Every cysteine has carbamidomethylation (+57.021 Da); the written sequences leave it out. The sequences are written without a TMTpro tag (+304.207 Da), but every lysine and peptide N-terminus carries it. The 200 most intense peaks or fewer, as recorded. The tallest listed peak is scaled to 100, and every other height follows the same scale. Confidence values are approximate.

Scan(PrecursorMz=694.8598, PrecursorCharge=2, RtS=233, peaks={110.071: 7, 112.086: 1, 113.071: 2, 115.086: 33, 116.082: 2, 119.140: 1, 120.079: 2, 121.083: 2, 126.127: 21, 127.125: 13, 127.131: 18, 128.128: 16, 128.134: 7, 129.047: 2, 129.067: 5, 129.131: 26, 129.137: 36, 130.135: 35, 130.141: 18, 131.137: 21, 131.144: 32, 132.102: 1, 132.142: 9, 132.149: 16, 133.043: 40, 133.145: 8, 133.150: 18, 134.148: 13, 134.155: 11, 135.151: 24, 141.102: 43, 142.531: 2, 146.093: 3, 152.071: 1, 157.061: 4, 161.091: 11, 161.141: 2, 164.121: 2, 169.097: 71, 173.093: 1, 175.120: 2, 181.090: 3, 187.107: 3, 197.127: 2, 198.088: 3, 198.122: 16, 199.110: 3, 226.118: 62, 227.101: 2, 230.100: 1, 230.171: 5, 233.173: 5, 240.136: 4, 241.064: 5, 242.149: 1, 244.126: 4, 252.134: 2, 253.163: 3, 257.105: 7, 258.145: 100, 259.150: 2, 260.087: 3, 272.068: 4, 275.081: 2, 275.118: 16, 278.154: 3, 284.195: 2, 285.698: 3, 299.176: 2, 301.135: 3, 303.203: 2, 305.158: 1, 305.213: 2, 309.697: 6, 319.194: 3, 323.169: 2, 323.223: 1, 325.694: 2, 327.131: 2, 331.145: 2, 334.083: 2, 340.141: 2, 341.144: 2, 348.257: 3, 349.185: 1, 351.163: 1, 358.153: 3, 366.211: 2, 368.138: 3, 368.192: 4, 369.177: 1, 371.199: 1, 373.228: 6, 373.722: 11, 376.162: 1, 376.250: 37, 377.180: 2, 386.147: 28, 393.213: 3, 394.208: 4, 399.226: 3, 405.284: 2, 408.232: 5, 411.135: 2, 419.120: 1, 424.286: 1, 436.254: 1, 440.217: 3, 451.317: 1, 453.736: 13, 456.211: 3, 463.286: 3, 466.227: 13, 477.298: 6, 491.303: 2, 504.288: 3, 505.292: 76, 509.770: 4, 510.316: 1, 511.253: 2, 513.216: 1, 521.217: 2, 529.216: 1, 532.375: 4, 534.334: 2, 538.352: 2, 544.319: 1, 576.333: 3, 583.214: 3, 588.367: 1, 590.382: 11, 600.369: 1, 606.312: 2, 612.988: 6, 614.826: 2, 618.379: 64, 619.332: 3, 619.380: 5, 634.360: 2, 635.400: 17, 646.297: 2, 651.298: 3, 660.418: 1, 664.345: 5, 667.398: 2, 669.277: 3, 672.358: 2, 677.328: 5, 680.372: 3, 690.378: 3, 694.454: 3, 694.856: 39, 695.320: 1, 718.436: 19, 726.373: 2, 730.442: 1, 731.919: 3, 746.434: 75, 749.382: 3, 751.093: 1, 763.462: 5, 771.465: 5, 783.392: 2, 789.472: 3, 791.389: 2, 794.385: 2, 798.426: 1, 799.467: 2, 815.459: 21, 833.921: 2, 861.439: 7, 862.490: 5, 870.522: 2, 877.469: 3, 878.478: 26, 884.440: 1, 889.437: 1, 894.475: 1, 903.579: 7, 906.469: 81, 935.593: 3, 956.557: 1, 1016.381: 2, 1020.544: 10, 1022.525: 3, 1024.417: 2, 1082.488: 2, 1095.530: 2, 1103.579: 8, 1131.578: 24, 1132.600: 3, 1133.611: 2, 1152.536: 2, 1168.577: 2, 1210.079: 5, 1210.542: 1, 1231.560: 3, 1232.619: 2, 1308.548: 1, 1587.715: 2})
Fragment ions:
161.091,y2 +AA
258.145,y3 +P
376.250,b1 +A
505.292,b2 +E
618.379,b3 +L
746.434,b4 +Q
906.469,b5 +C
1131.578,b7 +PQ
368.192,y4-H2O
369.177,y4-NH3
466.227,y5-NH3
600.369,b3-H2O
889.437,b5-NH3
348.257,a1
477.298,a2
590.382,a3
718.436,a4
1103.579,a7
694.856,prec^2+
141.102,internal PA-CO
169.097,internal PA
198.122,internal PQ-CO
226.118,internal PQ
242.149,internal LQ
323.169,internal PQP
386.147,internal QCP
394.208,internal PQPA
133.043,imm. C(cam)
305.213,intact tag
126.127,reporter
127.125,reporter
127.131,reporter
128.128,reporter
128.134,reporter
129.131,reporter
129.137,reporter
130.135,reporter
130.141,reporter
131.137,reporter
131.144,reporter
132.142,reporter
132.149,reporter
133.145,reporter
133.150,reporter
134.148,reporter
134.155,reporter
135.151,reporter
259.150,y3 iso1
619.380,b3 iso1
Match: AELQCPQPAA, almost certain, 99%
Modifications: only the fixed ones; Molecular formula: C53[13C]7H98N14[15N]2O19S; Error: -2.9 ppm; Bond coverage: 7 of 9; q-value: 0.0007; Source protein: Complement C3 (C3, P01024); Protein positions: 658-667; Species: Homo sapiens; Precursor neutral mass: 1387.705 Da; Cleavage: one end was not made by the enzyme; Order not shown by the fragments: P6-Q7

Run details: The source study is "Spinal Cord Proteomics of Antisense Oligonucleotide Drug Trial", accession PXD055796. The sample was sourced from Homo sapiens. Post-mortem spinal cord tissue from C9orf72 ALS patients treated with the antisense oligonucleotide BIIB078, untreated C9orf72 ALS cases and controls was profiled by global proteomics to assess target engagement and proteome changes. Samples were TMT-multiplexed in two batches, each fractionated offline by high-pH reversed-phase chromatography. The sample: run type: fraction series; material: spinal cord tissue; extract: high-pH reversed-phase peptide fraction; fraction: 49. Enzyme used for proteolysis: trypsin. Instrument: Orbitrap Astral, HCD.